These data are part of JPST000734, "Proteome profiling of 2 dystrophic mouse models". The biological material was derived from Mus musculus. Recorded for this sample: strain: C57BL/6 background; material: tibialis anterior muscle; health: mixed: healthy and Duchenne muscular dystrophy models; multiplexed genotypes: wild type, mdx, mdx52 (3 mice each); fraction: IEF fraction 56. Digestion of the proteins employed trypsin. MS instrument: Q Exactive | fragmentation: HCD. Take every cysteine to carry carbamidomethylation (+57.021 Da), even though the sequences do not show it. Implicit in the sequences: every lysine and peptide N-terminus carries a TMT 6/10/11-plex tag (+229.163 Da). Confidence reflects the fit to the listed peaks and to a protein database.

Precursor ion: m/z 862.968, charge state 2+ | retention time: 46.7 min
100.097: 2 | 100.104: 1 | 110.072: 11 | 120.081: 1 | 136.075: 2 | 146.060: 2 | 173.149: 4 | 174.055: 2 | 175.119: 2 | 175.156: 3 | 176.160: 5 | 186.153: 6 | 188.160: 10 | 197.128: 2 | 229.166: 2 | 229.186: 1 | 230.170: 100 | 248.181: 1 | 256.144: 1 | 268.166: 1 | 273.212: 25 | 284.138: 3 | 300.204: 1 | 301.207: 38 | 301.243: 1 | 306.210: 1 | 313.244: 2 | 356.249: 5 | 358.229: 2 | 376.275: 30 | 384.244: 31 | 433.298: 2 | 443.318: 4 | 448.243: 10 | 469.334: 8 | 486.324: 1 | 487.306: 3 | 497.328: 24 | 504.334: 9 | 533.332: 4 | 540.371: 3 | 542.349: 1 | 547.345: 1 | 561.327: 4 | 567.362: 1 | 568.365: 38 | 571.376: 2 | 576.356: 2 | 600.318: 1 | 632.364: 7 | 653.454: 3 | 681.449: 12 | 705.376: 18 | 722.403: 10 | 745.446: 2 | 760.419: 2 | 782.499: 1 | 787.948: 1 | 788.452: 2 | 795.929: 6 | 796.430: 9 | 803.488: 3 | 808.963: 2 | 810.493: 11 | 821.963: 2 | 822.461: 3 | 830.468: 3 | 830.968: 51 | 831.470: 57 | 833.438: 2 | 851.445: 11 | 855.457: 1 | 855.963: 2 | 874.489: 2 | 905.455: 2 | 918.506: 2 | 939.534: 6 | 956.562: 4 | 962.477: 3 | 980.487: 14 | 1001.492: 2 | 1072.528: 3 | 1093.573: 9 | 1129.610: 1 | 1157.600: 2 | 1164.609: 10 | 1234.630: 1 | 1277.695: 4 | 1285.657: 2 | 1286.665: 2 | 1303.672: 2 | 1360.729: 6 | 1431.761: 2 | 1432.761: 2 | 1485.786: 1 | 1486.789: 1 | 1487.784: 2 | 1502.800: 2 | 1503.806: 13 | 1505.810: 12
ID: AM[+15.9949]LAIEEW[+31.9898]QK
How sure: probable, 90%
Mods: oxidation on M2 and dioxidation on W8; Chemical formula: C71[13C]8H127N15[15N]2O23S; Matched intensity: 74%; Backbone bonds with an ion: 9 of 9; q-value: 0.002; Observed mass: 1723.921 Da; Order not fixed by the main ion series: none
Interpreted peaks:
376.275 → y1
504.334 → y2
722.403 → y3
851.445 → y4
980.487 → y5
1093.573 → y6
1164.609 → y7
1277.695 → y8
301.207 → b1
448.243 → b2
561.327 → b3
632.364 → b4
745.446 → b5
874.489 → b6
486.324 → y2-H2O
487.306 → y2-NH3
705.376 → y3-NH3
833.438 → y4-H2O
962.477 → y5-H2O
1360.729 → y9-CH4SO
384.244 → b2-CH4SO
497.328 → b3-CH4SO
568.365 → b4-CH4SO
681.449 → b5-CH4SO
810.493 → b6-CH4SO
939.534 → b7-CH4SO
1157.600 → b8-CH4SO
1285.657 → b9-CH4SO
273.212 → a1
533.332 → a3
830.968 → p-CH4SO^2
230.170 → tag ion
831.470 → p-CH4SO^2 iso1
1286.665 → b9-CH4SO iso1